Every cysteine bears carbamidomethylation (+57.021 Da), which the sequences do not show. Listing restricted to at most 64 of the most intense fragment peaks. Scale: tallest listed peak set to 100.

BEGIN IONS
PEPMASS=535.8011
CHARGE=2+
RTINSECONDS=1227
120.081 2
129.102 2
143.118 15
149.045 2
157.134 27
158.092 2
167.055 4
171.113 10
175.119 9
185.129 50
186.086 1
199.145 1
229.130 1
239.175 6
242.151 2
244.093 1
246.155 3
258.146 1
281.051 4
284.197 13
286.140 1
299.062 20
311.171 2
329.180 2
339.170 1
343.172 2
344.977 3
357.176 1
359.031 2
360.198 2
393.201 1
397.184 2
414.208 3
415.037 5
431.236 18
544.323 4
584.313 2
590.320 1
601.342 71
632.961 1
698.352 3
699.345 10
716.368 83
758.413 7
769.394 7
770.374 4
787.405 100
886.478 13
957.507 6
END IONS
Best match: LAVAN(+0.98)GIANAR, 0.99
Molecular formula: C45H79N15O15 | Calculated monoisotopic mass: 1069.5880 Da | Explained intensity: 85% | From protein: DUF541 domain-containing protein (ACA1_188530, L8GSC8) | Location: 173-183 | Observed mass: 1069.588 Da | Residues whose order the peaks leave open: none
Annotated peaks: 787.41 y8, 716.37 y7, 601.34 y6, 185.13 b2, 157.13 a2, 431.24 y4, 143.12 internal AV-28, 886.48 y9, 284.20 b3, 171.11 internal AV, 699.35 y7-17, 175.12 y1, 957.51 y10, 544.32 y5, 770.37 y8-17, 246.16 y2, 414.21 y4-17, 584.31 y6-17, 343.17 y3-17, 158.09 y1-17, 360.20 y3, 242.15 internal AVA, 229.13 y2-17, 244.09 internal AN(+0.98)G, 357.18 internal AVAN(+0.98), 286.14 internal VAN(+0.98), 186.09 internal AN

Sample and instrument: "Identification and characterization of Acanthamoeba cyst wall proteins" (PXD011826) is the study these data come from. Origin (species): Acanthamoeba castellanii str. Neff. Conditions of this sample: strain: Neff; material: purified mature cyst walls. The sample was digested using trypsin.